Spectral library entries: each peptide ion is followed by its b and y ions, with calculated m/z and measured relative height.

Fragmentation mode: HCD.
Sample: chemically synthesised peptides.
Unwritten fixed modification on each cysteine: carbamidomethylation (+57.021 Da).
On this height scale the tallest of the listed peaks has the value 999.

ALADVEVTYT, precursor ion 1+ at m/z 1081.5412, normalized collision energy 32
185.128	490	b2
256.166	190	b3
283.129	130	y2
371.193	999	b4
384.177	40	y3
470.261	539	b5
483.245	100	y4
599.304	609	b6
698.372	110	b7
799.420	50	b8

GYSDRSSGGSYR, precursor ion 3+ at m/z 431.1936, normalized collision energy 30
175.119	50	y1
221.092	30	b2
435.215	100	y8^2
482.236	20	y4
492.728	70	y9^2
536.244	999	y10^2
539.257	40	y5
626.289	20	y6
713.321	30	y7

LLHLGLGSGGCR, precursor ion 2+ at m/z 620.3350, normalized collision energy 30
175.119	20	y1
227.175	30	b2
364.234	609	b3
449.193	30	y4
477.318	120	b4
507.251	999	y10^2
534.340	80	b5
536.225	40	y5
563.793	130	y11^2
593.246	260	y6
647.424	60	b6
706.330	100	y7
763.352	919	y8
876.436	529	y9
1013.495	110	y10

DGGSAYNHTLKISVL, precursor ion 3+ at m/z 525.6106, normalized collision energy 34
132.102	659	y1
173.056	999	b2
230.077	270	b3
231.170	250	y2
317.109	60	b4
318.202	40	y3
388.146	40	b5
455.790	130	y8^2
512.811	140	y9^2
559.381	110	y5
594.343	280	y10^2
629.861	250	y11^2
672.465	80	y6
673.377	120	y12^2
701.888	170	y13^2
730.399	170	y14^2
773.513	120	y7
910.572	80	y8
1016.443	40	b10
1024.615	30	y9

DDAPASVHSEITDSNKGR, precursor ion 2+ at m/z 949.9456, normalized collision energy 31
175.119	30	y1
231.061	30	b2
232.140	70	y2
302.098	90	b3
360.235	20	y3
399.151	70	b4
470.188	110	b5
557.220	30	b6
561.310	360	y5
622.305	290	y11^2
656.289	70	b7
671.839	30	y12^2
676.337	100	y6
715.355	170	y13^2
750.874	30	y14^2
777.385	180	y7
793.348	160	b8
799.400	859	y15^2
834.919	999	y16^2
880.380	40	b9
890.469	200	y8
892.432	270	y17^2
1009.422	80	b10
1019.512	140	y9
1106.544	450	y10
1122.506	70	b11
1243.603	649	y11
1338.581	90	b13
1342.671	90	y12
1429.703	70	y13
1500.740	20	y14

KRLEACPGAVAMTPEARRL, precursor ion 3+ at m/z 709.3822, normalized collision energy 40
132.102	143	y1
258.174	238	y4^2
285.203	167	b2
288.203	333	y2
371.222	167	y6^2
379.703	262	b6^2
428.229	119	b7^2
444.304	71	y3
456.740	642	b8^2
487.266	95	y8^2
492.258	999	b9^2
515.341	167	y4
522.785	119	y9^2
527.330	238	b4
541.792	190	b10^2
572.319	71	y10^2
577.311	167	b11^2
598.367	190	b5
684.874	143	y13^2
758.398	333	b6
800.408	167	y15^2
842.484	119	y7
855.451	95	b7
864.930	238	y16^2
912.472	357	b8
921.472	214	y17^2
973.525	143	y8
983.509	642	b9
1044.562	190	y9
1153.615	143	b11

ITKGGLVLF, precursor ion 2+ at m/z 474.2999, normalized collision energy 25
166.086	639	y1
215.139	50	b2
279.170	549	y2
335.218	50	b7^2
343.234	20	b3
391.760	60	b8^2
457.277	30	b5
570.361	100	b6
669.429	999	b7
733.461	160	y7
782.513	490	b8
834.508	210	y8

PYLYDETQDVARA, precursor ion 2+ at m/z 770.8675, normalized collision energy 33
246.156	40	y2
261.123	999	b2
317.193	60	y3
374.207	380	b3
416.262	240	y4
531.289	50	y5
537.271	40	b4
652.298	50	b5
659.347	80	y6
760.395	230	y7
889.437	310	y8
1004.464	460	y9
1167.528	739	y10
1280.612	559	y11
1443.675	150	y12

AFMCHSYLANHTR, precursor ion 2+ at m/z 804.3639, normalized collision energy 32
175.119	170	y1
219.113	340	b2
276.167	110	y2
350.153	140	b3
413.226	100	y3
527.268	140	y4
549.776	230	y9^2
598.306	290	y5
629.791	240	y10^2
647.243	110	b5
695.311	190	y11^2
711.390	280	y6
734.275	100	b6
768.845	170	y12^2
874.453	420	y7
897.338	60	b7
961.485	999	y8
1010.422	60	b8
1098.544	519	y9
1195.502	30	b10
1258.575	270	y10
1389.615	110	y11

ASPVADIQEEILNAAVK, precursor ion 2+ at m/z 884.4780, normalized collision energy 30
147.113	110	y1
246.181	70	y2
256.129	80	b3
317.218	100	y3
355.198	180	b4
388.255	80	y4
426.235	110	b5
502.298	190	y5
541.262	170	b6
615.382	190	y6
654.346	150	b7
728.466	130	y7
782.404	40	b8
805.443	999	y15^2
848.959	40	y16^2
857.509	180	y8
986.552	310	y9
1114.610	659	y10
1227.694	210	y11
1342.721	420	y12
1413.758	450	y13
1512.827	40	y14

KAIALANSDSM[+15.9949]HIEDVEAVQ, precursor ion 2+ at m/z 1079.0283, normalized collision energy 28
147.076	170	y1
200.139	30	b2
246.145	130	y2
313.223	130	b3
317.182	40	y3
384.261	140	b4
446.225	80	y4
497.345	160	b5
545.293	20	y5
568.382	130	b6
628.309	70	b12^2
682.425	60	b7
684.851	60	b13^2
749.372	100	b14^2
769.457	30	b8
789.362	30	y7
806.885	340	b15^2
856.420	330	b16^2
884.484	70	b9
920.941	589	b17^2
956.459	999	b18^2
1005.994	619	b19^2
1039.505	30	y9
1118.551	30	b11
1255.610	50	b12
1368.694	40	b13

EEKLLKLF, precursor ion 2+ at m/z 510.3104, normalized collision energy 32
166.086	999	y1
259.092	72	b2
279.170	325	y2
371.229	36	b6^2
381.268	60	y6^2
387.187	48	b3
407.265	277	y3
427.771	217	b7^2
500.271	193	b4
520.349	120	y4
613.356	144	b5
633.433	84	y5
741.451	84	b6
761.528	132	y6
854.535	48	b7

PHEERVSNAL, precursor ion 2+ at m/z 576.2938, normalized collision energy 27
132.102	66	y1
203.139	66	y2
235.119	999	b2
317.182	53	y3
330.195	131	y6^2
364.162	39	b3
475.228	197	b8^2
510.746	683	b9^2
527.767	986	y9^2
649.305	39	b5
748.374	26	b6
788.426	145	y7
835.406	53	b7
917.469	855	y8
1054.528	92	y9

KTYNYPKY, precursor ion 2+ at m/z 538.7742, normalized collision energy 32
182.081	280	y1
310.176	300	y2
407.229	999	y3
507.256	200	b4
570.292	200	y4
670.320	500	b5
684.335	140	y5
767.372	160	b6
847.398	220	y6
895.467	60	b7
948.446	599	y7